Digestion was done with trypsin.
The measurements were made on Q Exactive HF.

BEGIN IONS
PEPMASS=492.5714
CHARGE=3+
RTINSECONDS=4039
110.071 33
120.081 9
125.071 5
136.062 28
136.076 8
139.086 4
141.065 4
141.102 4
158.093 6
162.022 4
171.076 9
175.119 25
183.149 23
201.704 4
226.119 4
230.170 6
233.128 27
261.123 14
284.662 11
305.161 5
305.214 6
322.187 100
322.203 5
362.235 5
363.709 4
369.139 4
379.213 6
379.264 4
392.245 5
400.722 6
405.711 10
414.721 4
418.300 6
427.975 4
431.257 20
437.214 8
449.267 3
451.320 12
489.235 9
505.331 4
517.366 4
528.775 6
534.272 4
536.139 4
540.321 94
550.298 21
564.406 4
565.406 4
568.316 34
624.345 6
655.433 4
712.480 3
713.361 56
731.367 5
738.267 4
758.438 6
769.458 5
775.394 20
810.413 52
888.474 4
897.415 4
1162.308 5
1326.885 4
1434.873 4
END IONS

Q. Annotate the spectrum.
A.
ion	m/z
y1	175.119
y2	322.187
y3	437.214
y4	550.298
y5	713.361
y6	810.413
y6^2	405.711
b1	362.235
y1-NH3	158.093
y2-NH3	305.161
b2-H3PO4	431.257
b3-H3PO4	568.316
b3-H3PO4^2	284.662
b5-H3PO4^2	414.721
b7-H3PO4^2	528.775
internal PY-CO	233.128
internal PY	261.123
internal PYID	489.235
Imm-H	110.071
Imm-F	120.081
Imm-Y	136.076
whole tag	305.214

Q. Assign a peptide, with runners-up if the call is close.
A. {"(+304.21)-GS(+79.97)HPYIDFR": "confident, 99%"}

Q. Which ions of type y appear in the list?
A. y1, y2, y3, y4, y5 and y6.

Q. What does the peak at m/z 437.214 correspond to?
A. At m/z 437.214 the ion is y3, which denotes the last 3 residues (DFR), charge 1+.

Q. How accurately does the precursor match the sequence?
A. Calculated m/z 492.5716 implies an error of -0.5 ppm.

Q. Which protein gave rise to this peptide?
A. High affinity 3',5'-cyclic-AMP phosphodiesterase 7A (Pde7a, O08593), residues 27 to 35.